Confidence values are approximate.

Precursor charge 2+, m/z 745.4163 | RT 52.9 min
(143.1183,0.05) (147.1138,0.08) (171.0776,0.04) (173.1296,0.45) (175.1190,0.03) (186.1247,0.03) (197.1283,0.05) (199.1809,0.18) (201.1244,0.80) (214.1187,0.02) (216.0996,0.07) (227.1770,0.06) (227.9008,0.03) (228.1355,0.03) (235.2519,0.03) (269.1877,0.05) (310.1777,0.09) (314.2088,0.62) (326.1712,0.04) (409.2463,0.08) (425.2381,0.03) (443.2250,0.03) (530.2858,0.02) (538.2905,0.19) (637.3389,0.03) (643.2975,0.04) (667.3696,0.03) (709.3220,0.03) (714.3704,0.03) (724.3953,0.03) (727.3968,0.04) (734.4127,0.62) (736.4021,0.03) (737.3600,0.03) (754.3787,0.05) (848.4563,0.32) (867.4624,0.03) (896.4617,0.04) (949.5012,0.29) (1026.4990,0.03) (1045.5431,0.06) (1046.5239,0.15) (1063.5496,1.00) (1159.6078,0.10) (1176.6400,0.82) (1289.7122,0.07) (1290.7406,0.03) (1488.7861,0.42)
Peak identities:
147.1138: y1 +K
310.1777: y2 +Y
409.2463: y3 +V
538.2905: y4 +E
734.4127: y6 +PV
848.4563: y7 +N
949.5012: y8 +T
1063.5496: y9 +N
1176.6400: y10 +I
1289.7122: y11 +I
201.1244: b2 +SL
314.2088: b3 +I
1045.5431: y9-H2O
1046.5239: y9-NH3
1159.6078: y10-NH3
173.1296: a2
197.1283: int. PV
199.1809: int. LI-CO
216.0996: int. NT
227.1770: int. LI
228.1355: int. IN
326.1712: int. PVE
443.2250: int. INTN
Best candidate: SLIINTNPVEVYK
Posterior probability: 99%
Formula: C68H112N16O21
Theoretical neutral mass: 1488.8188 Da
Mass error: -0.5 ppm
Matched intensity: 84%
Backbone bonds with an ion: 10 of 12
Taxon: Homo sapiens
Precursor neutral mass: 1488.818 Da
Order not shown by the fragments: S1-L2, P8-V9

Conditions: Sample from Homo sapiens. FFPE kidney sections; glomeruli laser-microdissected, heat-extracted in Tris/zwittergent, reduced (TCEP), alkylated, trypsin/LysC digested; nanoLC C18 80-min gradient, DDA on Orbitrap Exploris 480 or Q Exactive HF. Experimental condition: material: laser-microdissected glomeruli (FFPE kidney biopsy); clinical group: dense deposit disease. The digestion used trypsin.